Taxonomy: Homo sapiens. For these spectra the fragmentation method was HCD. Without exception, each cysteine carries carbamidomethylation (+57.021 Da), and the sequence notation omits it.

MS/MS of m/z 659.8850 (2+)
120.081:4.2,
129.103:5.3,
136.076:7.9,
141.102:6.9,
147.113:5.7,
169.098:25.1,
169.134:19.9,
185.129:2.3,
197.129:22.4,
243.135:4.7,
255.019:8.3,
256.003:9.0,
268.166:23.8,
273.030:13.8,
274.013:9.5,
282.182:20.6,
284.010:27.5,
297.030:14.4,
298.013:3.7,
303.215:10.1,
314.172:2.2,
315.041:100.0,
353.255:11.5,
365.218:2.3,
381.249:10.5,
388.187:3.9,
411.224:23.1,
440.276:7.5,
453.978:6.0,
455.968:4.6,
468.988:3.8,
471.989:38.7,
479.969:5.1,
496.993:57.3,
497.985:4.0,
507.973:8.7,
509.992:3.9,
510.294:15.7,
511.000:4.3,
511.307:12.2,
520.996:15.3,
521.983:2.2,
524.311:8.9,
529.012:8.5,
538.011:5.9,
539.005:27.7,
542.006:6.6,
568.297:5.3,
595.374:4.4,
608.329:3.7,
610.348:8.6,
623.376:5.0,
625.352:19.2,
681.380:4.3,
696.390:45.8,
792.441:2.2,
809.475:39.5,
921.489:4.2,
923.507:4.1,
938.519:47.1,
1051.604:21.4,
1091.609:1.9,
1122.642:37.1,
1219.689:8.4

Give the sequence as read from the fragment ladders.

The precursor has m/z 659.8850 and charge 2+, which gives a neutral mass of 1317.755 Da.

y ions in order from the C-terminus, measured from water plus a proton (19.018):
y1 147.113: +128.095 = K
y2 303.215: +156.102 = R
y3 440.276: +137.061 = H
y4 511.307: +71.031 = A
y5 625.352: +114.045 = N
y6 696.390: +71.038 = A
y7 809.475: +113.085 = L/I
y8 938.519: +129.044 = E
y9 1051.604: +113.085 = L/I
y10 1122.642: +71.038 = A
y11 1219.689: +97.047 = P
Interval from the last y ion to the full peptide (MH+): 99.07 = V

The b series is read from the N-terminus and starts from a proton (1.007):
b2 197.129: +196.122 = a gap consistent with P + V
b3 268.166: +71.037 = A
b4 381.249: +113.083 = L/I
b5 510.294: +129.045 = E
b6 623.376: +113.082 = L/I

The peptide comes out as VPALEIANAHRK, calculated mass 1317.752 Da. These steps cannot tell L from I.

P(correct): 99%
Ion assignments: 147.11 is y1; 303.22 is y2; 440.28 is y3; 511.31 is y4; 625.35 is y5; 696.39 is y6; 809.48 is y7; 938.52 is y8; 1051.60 is y9; 1122.64 is y10; 1219.69 is y11; 610.35 is y11++; 197.13 is b2; 268.17 is b3; 381.25 is b4; 510.29 is b5; 623.38 is b6; 129.10 is y1-H2O; 608.33 is y5-NH3; 792.44 is y7-NH3; 921.49 is y8-NH3; 169.13 is a2; 353.26 is a4; 141.10 is PA-CO internal; 169.10 is PA internal; 185.13 is AL internal; 243.14 is LE internal; 282.18 is PAL internal; 314.17 is ALE internal; 411.22 is PALE internal; 524.31 is PALEI internal